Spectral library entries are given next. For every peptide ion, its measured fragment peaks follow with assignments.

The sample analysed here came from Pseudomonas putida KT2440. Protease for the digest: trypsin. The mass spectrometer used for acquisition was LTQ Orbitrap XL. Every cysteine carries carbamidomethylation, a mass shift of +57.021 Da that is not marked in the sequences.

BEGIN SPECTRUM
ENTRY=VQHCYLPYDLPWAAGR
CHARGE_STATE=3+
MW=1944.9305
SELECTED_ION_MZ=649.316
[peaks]
mz=136.075 int=4 imm(Y)
mz=175.118 int=11 y1
mz=233.128 int=10 int. PY-CO
mz=256.142 int=2 int. PW-CO
mz=261.122 int=2 int. PY
mz=284.137 int=2 int. PW
mz=303.178 int=2 y3
mz=329.176 int=31 y6 2+
mz=374.213 int=22 y4
mz=376.148 int=42 int. PYD
mz=525.225 int=2 b4
mz=560.293 int=28 y5
mz=657.344 int=100 y6
mz=688.279 int=11 b5
mz=730.378 int=4
mz=770.429 int=7 y7
mz=773.382 int=2
mz=786.922 int=7
mz=801.368 int=41 b6
mz=875.489 int=7
mz=885.452 int=8 y8
mz=1145.574 int=4 y10
mz=1176.501 int=12 b9
mz=1177.524 int=4
END SPECTRUM
Estimated confidence: firm, 99%

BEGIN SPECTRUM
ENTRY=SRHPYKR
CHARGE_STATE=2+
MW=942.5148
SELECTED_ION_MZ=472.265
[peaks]
mz=67.932 int=75
mz=70.066 int=6 imm(P)
mz=84.082 int=3 imm(K-NH3)
mz=86.097 int=95
mz=110.071 int=12 imm(H)
mz=129.102 int=23
mz=175.119 int=100 y1
mz=215.140 int=6
mz=227.114 int=26 b2-NH3
mz=244.140 int=25 b2
mz=440.277 int=3
mz=457.259 int=6
mz=463.751 int=100 prec-NH3 2+
mz=465.913 int=23
mz=466.238 int=6
mz=563.332 int=11 y4
mz=585.315 int=10
mz=641.319 int=12 b5
mz=649.845 int=3
mz=650.333 int=3
mz=700.393 int=24 y5
mz=769.403 int=29 b6
END SPECTRUM
Estimated confidence: good, 95%